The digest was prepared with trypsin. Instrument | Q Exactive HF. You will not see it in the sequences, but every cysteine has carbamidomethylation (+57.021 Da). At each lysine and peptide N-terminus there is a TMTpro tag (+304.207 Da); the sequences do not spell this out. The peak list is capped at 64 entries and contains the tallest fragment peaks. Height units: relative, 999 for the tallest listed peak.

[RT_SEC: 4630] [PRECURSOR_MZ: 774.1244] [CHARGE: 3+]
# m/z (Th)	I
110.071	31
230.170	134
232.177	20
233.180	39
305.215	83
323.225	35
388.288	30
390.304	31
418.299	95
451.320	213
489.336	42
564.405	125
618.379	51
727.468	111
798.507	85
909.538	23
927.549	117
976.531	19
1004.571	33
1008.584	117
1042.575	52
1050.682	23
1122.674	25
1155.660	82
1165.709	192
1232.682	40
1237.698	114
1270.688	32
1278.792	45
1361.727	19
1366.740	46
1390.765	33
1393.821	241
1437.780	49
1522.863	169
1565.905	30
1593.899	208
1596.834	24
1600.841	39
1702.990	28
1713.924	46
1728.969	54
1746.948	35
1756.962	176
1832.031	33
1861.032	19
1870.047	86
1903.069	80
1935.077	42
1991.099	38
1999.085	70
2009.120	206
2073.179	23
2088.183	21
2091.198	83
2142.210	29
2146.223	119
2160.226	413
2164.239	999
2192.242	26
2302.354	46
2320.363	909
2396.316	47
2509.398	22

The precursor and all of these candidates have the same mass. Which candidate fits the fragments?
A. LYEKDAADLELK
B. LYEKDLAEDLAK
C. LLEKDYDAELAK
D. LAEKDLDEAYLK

D, i.e. LAEKDLDEAYLK. b and y ions matched: 6 for A, 4 for B, 4 for C and 22 for D.

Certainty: 99%
Marked peaks: precursor+ at 2320.363, b7+ at 1393.821, y1+ at 451.320, b9+ at 1593.899, b5+ at 1165.709, b10+ at 1756.962, b8+ at 1522.863, y2+ at 564.405, y5+ at 927.549, y3+ at 727.468, b1+ at 418.299, b11+ at 1870.047, y4+ at 798.507, intact tag at 305.215, y7+ at 1155.660, y11+ at 1903.069, a10+ at 1728.969, y6+ at 1042.575, b3+ at 618.379, b6+ at 1278.792, b2+ at 489.336, y10+ at 1832.031, y8+ at 1270.688, a1+ at 390.304, a9+ at 1565.905, y9+ at 1702.990, b4+ at 1050.682, y5-H2O+ at 909.538